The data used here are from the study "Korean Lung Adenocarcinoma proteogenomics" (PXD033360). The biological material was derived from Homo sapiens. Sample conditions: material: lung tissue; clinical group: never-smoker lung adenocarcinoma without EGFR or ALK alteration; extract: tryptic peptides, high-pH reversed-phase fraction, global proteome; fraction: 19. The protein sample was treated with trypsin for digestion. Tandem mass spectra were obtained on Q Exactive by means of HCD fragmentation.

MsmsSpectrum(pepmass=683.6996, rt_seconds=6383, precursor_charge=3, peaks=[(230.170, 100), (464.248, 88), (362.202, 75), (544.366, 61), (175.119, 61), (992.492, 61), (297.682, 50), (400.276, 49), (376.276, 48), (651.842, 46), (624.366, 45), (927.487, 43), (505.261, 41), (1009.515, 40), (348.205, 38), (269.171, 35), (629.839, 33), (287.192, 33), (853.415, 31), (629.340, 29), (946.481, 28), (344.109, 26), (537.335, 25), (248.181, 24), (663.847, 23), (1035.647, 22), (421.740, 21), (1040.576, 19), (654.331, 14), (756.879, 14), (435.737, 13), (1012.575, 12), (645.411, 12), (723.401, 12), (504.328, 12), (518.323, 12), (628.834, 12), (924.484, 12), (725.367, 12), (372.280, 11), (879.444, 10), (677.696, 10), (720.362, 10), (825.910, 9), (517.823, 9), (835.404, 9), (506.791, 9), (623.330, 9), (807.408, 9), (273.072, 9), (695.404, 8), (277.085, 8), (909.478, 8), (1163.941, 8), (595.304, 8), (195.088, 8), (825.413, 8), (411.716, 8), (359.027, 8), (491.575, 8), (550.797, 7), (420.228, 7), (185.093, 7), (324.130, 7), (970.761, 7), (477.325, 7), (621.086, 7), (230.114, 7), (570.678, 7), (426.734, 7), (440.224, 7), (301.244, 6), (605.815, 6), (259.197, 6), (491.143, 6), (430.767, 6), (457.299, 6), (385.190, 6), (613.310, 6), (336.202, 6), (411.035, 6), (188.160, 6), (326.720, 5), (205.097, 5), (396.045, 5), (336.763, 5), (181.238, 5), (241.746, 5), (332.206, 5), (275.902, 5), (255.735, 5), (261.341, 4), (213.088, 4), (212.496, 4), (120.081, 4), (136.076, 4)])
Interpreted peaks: 175.119 is y1 +R, 420.228 is y8^2+, 1009.515 is y10 +P(+15.99)G, 505.261 is y10^2+, 663.847 is y13^2+ +FGL, 756.879 is y15^2+ +GE, 825.413 is y16^2+ +H, 287.192 is b1 +(+229.16)-G, 400.276 is b2 +L, 537.335 is b3 +H, 269.171 is b3^2+, 297.682 is b4^2+ +G, 723.401 is b5 +E, 362.202 is b5^2+, 435.737 is b6^2+ +F, 927.487 is b7 +G, 464.248 is b7^2+, 1040.576 is b8 +L, 654.331 is y6-NH3, 725.367 is y7-NH3, 411.716 is y8-NH3^2+, 879.444 is y9-NH3, 440.224 is y9-NH3^2+, 992.492 is y10-NH3, 426.734 is b6-H2O^2+, 909.478 is b7-H2O, 259.197 is a1, 372.280 is a2, 695.404 is a5, 1012.575 is a8, 677.696 is parent-H2O^3+, 195.088 is HG internal, 205.097 is FG internal, 324.130 is HGE internal, 120.081 is immonium F, 230.170 is whole tag, 825.910 is y16^2+ M+1
Top hit: (+229.16)-GLHGEFGLP(+15.99)GPAGPRGER
Conf.: favoured, 75%
Other contenders: none
Precursor neutral mass: 2048.077 Da